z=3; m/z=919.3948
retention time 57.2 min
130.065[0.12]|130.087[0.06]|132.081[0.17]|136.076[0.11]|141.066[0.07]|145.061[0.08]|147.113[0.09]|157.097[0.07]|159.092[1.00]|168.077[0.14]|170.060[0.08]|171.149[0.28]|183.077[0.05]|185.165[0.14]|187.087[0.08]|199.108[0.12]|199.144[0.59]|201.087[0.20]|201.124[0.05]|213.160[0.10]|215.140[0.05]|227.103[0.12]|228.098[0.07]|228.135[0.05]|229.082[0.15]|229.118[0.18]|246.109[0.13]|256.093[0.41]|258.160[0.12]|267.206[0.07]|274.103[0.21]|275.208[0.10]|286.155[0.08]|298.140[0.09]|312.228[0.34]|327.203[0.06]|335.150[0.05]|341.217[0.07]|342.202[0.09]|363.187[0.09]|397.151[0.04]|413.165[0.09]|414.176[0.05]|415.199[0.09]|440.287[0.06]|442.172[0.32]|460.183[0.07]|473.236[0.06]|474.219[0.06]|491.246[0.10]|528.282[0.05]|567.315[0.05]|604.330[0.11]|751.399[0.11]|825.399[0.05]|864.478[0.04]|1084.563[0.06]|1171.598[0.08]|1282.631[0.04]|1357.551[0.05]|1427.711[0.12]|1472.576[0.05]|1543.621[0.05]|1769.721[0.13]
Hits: {"[+57.0215]-DTWVELWPEADEC[+57.0215]QDEEYEKK": 0.70, "other": 0.30}
Assigned peaks:
147.113,y1
275.208,y2
567.315,y4
825.399,y6
1357.551,y10
1472.576,y11
1543.621,y12
1769.721,y14
274.103,b2
460.183,b3
130.087,y1-17
256.093,b2-18
442.172,b3-18
145.061,a1
246.109,a2
298.140,int PEA
342.202,int VEL
413.165,int PEAD
415.199,int WVE
528.282,int WVEL
136.076,imm Y
159.092,imm W

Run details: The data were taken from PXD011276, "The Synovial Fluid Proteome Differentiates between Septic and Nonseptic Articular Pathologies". The analysed material came from Equus caballus. The study profiles the equine synovial fluid proteome to find protein markers that separate septic from non-septic joint disease, and osteoarthritis from osteochondrosis. Synovial fluid from clinically diagnosed horses and from healthy abattoir joints was compared by label-free quantitative proteomics. The runs here cover the healthy, osteoarthritis and osteochondrosis groups. Cleavage enzyme: trypsin. The measurements were made on Q Exactive.